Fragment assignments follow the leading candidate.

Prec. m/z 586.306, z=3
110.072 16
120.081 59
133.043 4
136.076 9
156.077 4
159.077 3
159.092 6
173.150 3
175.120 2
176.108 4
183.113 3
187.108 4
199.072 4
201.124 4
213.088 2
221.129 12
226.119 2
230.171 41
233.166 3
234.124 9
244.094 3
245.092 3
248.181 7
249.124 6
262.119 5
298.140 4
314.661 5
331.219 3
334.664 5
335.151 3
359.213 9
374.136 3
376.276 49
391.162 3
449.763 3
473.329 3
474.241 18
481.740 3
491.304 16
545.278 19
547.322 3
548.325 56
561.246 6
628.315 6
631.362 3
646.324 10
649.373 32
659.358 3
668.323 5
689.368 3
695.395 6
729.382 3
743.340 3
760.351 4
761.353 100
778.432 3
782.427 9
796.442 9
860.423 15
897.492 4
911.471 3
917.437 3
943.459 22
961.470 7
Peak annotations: 376.276 = y1, 491.304 = y2, 548.325 = y3, 649.373 = y4, 796.442 = y5, 897.492 = y6, 359.213 = b1, 474.241 = b2, 545.278 = b3, 646.324 = b4, 761.353 = b5, 860.423 = b6, 961.470 = b7, 631.362 = y4-H2O, 778.432 = y5-H2O, 628.315 = b4-H2O, 743.340 = b5-H2O, 943.459 = b7-H2O, 331.219 = a1, 159.077 = int. TG, 183.113 = int. VT-H2O, 201.124 = int. VT, 221.129 = int. TF-CO, 249.124 = int. TF, 120.081 = immonium F, 230.171 = tag ion
Top candidate: [TMT6plex]-EN[Deamidated]ATN[Deamidated]VTFTGDK[TMT6plex]
Certainty: very high
Modifications: a TMT 6/10/11-plex tag on the N-terminus, deamidation on N2, deamidation on N5 and a TMT 6/10/11-plex tag on K12
Chemical formula: C70[13C]8H123N15[15N]2O28
Theoretical neutral mass: 1755.8933 Da
Share of listed intensity explained: 75%
Bonds covered: 11 of 11
Protein match: Transmembrane protein 87A (Tmem87a, Q8BXN9)
Protein positions: 156-167
Measured neutral mass: 1755.896 Da

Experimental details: The sample was sourced from Mus musculus. The study examines signaling changes underlying beta-cell dysfunction in obese diabetic db/db mice and their recovery toward a normal phenotype when moved from a hyperglycemic to a euglycemic environment. Pancreatic islets from db/db and wild-type mice were profiled by TMT-based quantitative phosphoproteomics and sialylated N-glycopeptide proteomics.